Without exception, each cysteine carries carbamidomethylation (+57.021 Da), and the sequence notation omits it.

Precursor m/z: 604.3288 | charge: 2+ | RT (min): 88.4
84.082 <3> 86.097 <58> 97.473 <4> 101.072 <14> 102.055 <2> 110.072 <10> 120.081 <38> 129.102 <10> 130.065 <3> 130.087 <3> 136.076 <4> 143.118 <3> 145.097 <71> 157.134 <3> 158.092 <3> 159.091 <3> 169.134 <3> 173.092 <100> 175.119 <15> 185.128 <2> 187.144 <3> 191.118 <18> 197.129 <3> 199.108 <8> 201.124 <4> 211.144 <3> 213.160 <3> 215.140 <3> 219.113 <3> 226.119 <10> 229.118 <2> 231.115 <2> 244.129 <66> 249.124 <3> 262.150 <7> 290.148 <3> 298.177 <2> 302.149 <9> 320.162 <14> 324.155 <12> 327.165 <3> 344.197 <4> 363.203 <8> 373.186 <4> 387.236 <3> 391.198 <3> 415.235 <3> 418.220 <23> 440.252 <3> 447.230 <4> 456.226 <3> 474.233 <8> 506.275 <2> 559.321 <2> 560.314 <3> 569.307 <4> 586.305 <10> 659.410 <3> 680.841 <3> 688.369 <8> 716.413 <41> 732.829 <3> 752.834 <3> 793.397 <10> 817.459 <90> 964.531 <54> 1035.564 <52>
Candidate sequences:
- TAAFTLPMLSR (confidence 99%)
Precursor mass error: -0.0 ppm
Cleavages seen: 7 of 10
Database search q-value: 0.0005
Observed mass: 1206.643 Da
Assignments:
86.10 imm. L/I
120.08 imm. F
145.10 a2
158.09 y1-NH3
173.09 b2
175.12 y1
187.14 internal-TL-CO
191.12 internal-AF-CO
197.13 internal-TL-H2O
201.12 internal-LS
211.14 internal-LP
215.14 internal-TL
219.11 internal-AF
226.12 b3-H2O
231.12 internal-FT-H2O
244.13 b3
249.12 internal-FT
262.15 y2
290.15 internal-AAF
302.15 internal-AFT-H2O
320.16 internal-AFT
363.20 a4
373.19 b4-H2O
391.20 b4
474.23 b5-H2O
506.28 y4
586.31 y5-NH3
716.41 y6
817.46 y7
964.53 y8
1035.56 y9

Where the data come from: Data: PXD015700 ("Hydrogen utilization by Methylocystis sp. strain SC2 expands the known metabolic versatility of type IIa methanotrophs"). Organism(s): Methylocystis hydrogenophila. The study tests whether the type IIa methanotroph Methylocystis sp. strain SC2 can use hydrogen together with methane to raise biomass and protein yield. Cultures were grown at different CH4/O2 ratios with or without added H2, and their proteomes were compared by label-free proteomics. Sample conditions: strain: SC2; material: cells. Digestion enzyme: trypsin. Acquisition was done on Q Exactive.